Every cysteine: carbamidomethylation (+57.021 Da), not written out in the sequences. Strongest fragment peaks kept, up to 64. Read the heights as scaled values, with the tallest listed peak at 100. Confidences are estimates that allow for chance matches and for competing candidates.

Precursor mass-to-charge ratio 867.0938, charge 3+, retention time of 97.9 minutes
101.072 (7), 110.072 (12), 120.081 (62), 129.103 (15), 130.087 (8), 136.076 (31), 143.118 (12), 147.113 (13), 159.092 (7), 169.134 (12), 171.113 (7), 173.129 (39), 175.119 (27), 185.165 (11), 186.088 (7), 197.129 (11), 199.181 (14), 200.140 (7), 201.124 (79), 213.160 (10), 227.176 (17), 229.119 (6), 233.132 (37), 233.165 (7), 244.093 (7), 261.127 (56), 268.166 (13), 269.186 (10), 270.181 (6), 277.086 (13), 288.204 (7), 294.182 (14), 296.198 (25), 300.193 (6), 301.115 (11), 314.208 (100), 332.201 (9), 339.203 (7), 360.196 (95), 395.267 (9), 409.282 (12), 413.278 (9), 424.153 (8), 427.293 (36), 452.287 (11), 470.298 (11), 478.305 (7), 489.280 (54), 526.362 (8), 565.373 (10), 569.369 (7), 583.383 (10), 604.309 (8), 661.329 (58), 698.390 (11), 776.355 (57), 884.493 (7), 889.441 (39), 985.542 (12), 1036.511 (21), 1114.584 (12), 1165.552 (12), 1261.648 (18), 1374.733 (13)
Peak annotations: 175.119 [y1 +R] | 288.204 [y2 +L] | 489.280 [y5 +GGS] | 604.309 [y6 +D] | 661.329 [y7 +G] | 776.355 [y8 +D] | 889.441 [y9 +L] | 1036.511 [y10 +F] | 1165.552 [y11 +E] | 201.124 [b2 +SI] | 314.208 [b3 +I] | 427.293 [b4 +I] | 526.362 [b5 +V] | 583.383 [b6 +G] | 296.198 [b3-H2O] | 409.282 [b4-H2O] | 565.373 [b6-H2O] | 173.129 [a2] | 185.165 [IV-CO internal] | 186.088 [GGA internal] | 199.181 [II-CO internal] | 213.160 [IV internal] | 227.176 [II internal] | 229.119 [LD internal] | 244.093 [GAD internal] | 270.181 [IVG internal] | 277.086 [M(+15.99)E internal] | 301.115 [GGAD internal] | 424.153 [M(+15.99)EF internal] | 120.081 [imm F]
Best match: SIIIVGVGGADFSAM(+15.99)EFLDGDGGSLR
Estimated probability: 99%
Not ruled out: n/a
Elemental formula: C113H179N29O39S | Monoisotopic mass: 2598.2636 Da | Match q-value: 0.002 | Species: Homo sapiens | Measured neutral mass: 2598.260 Da | Termini: one end was not made by the enzyme

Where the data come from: Organism(s): Homo sapiens. Conditions of this sample: strain: U2OS; material: cells; treatment: MG132 (proteasome inhibitor); dose: 10 µM; time: 4 h; medium: DMEM with 10% fetal bovine serum; extract: diGly (K-ε-GG) antibody enrichment; fraction: pool P1. Protease for the digest: trypsin. Fragmentation: HCD; instrument: Q Exactive.